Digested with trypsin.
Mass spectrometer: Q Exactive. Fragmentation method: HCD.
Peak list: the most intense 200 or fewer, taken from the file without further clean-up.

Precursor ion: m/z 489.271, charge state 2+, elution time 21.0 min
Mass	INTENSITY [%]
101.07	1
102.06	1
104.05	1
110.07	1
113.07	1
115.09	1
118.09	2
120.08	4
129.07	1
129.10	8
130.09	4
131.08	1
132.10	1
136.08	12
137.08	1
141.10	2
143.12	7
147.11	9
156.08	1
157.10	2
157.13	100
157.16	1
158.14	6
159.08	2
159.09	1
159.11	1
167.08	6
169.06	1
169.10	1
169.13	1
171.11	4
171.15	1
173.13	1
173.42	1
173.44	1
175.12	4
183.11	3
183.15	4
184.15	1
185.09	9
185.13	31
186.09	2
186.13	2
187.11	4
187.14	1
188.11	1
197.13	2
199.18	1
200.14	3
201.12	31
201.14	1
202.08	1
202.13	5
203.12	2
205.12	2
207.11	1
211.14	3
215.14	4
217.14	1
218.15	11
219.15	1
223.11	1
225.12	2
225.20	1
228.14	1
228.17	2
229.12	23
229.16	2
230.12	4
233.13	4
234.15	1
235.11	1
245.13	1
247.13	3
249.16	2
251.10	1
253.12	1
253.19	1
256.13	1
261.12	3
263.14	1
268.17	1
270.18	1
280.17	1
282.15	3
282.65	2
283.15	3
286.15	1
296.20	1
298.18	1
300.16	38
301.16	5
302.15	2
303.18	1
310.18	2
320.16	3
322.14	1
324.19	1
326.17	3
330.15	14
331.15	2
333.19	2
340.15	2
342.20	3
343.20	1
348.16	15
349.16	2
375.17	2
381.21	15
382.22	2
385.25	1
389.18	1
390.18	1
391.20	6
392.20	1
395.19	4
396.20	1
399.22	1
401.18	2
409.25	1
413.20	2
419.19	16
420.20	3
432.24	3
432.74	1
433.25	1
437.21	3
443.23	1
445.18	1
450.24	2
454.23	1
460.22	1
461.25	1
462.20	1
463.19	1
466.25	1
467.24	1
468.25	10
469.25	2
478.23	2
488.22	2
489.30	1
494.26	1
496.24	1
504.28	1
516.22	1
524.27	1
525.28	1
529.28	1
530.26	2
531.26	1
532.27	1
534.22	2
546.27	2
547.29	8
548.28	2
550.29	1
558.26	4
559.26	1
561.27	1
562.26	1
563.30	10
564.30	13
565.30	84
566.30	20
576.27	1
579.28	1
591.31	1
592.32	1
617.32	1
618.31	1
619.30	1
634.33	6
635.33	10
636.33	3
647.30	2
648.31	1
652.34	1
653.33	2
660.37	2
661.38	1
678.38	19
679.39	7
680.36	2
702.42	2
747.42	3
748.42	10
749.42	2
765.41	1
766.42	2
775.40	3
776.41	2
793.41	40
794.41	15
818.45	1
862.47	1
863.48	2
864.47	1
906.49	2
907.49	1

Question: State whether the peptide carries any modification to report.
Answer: None to report.

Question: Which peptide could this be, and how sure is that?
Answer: ALDLPSYAK (99%)

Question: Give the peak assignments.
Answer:
| m/z | ion |
|---|---|
| 129.10 | y1-H2O |
| 130.09 | y1-NH3 |
| 136.08 | imm(Y) |
| 137.08 | imm(Y)+i |
| 147.11 | y1 |
| 157.10 | internal-PS-CO |
| 157.13 | a2 |
| 158.14 | a2+i |
| 167.08 | internal-PS-H2O |
| 183.15 | internal-LP-CO |
| 184.15 | internal-LP-CO+i |
| 185.09 | internal-PS |
| 185.13 | b2 |
| 186.13 | b2+i |
| 200.14 | y2-H2O |
| 201.12 | y2-NH3 |
| 201.14 | y2-H2O+i |
| 202.13 | y2-NH3+i |
| 207.11 | internal-YA-CO |
| 211.14 | internal-LP |
| 218.15 | y2 |
| 219.15 | y2+i |
| 223.11 | internal-SY-CO |
| 229.12 | internal-LD |
| 230.12 | internal-LD+i |
| 235.11 | internal-YA |
| 251.10 | internal-SY |
| 280.17 | internal-LPS-H2O |
| 283.15 | y5(2+) |
| 298.18 | internal-LPS |
| 300.16 | b3 |
| 301.16 | b3+i |
| 322.14 | internal-SYA |
| 326.17 | internal-DLP |
| 330.15 | internal-PSY-H2O |
| 331.15 | internal-PSY-H2O+i |
| 342.20 | internal-LDL |
| 348.16 | internal-PSY |
| 349.16 | internal-PSY+i |
| 381.21 | y3 |
| 382.22 | y3+i |
| 419.19 | internal-PSYA |
| 420.20 | internal-PSYA+i |
| 450.24 | y4-H2O |
| 468.25 | y4 |
| 469.25 | y4+i |
| 547.29 | y5-H2O |
| 565.30 | y5 |
| 566.30 | y5+i |
| 660.37 | y6-H2O |
| 678.38 | y6 |
| 679.39 | y6+i |
| 775.40 | y7-H2O |
| 776.41 | y7-H2O+i |
| 793.41 | y7 |
| 794.41 | y7+i |
| 906.49 | y8 |
| 907.49 | y8+i |

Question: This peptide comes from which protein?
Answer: Bifunctional riboflavin kinase/FMN phosphatase (FHY, Q84MD8), residues 362 to 370 (shared; other genes: 2).

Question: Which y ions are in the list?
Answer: y1, y2, y3, y4, y5, y6, y7 and y8.

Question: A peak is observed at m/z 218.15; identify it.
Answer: Ion y2 is the peak at m/z 218.15: the last 2 residues (AK), charge 1+.